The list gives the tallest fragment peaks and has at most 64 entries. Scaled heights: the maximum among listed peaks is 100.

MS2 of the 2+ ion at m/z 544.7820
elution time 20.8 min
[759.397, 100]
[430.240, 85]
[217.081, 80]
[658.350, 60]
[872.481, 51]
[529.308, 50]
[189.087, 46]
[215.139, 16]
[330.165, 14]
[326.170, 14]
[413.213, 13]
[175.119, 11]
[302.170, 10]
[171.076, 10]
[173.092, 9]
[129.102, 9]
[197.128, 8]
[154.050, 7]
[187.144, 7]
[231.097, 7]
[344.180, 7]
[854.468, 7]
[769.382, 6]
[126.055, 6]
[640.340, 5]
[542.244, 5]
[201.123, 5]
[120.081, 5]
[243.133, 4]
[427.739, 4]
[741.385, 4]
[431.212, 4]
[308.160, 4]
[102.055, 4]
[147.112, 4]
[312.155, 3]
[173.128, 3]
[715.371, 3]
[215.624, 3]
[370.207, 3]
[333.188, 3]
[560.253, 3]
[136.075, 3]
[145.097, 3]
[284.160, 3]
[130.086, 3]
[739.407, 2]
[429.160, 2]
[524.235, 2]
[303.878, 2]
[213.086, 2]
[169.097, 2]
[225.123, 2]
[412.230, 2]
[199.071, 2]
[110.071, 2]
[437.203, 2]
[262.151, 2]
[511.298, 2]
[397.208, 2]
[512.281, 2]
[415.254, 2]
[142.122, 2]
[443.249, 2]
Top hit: SELTEVPASR, 99%
Theoretical neutral mass: 1087.5510 Da; Matched intensity: 87%; Backbone bonds with an ion: 8 of 9; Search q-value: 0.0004; Protein match: Myocilin (MYOC, Q99972); Residues the ladder does not order: S1-E2
Ions assigned:
  759.397 y7
  430.240 y4
  217.081 b2
  658.350 y6
  872.481 y8
  529.308 y5
  189.087 a2
  215.139 internal LT
  330.165 b3
  326.170 internal EVP
  413.213 y4-NH3
  175.119 y1
  302.170 a3
  197.128 internal VP
  187.144 internal LT-CO
  231.097 internal TE
  344.180 internal ELT
  854.468 y8-H2O
  640.340 y6-H2O
  542.244 b5-H2O
  243.133 internal EL
  427.739 y8-H2O++
  741.385 y7-H2O
  431.212 b4
  308.160 internal EVP-H2O
  102.055 imm(E)
  312.155 b3-H2O
  333.188 y3
  560.253 b5
  213.086 internal TE-H2O
  169.097 internal PA
  225.123 internal EL-H2O
  412.230 y4-H2O
  199.071 b2-H2O
  262.151 y2
  511.298 y5-H2O
  397.208 internal EVPA
  512.281 y5-NH3
  443.249 internal LTEV

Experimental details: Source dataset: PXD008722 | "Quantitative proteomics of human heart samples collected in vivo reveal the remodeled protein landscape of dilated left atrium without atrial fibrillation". Sampled organism(s): Homo sapiens. The protease here was trypsin. The instrument was Q Exactive, and the fragmentation method was HCD.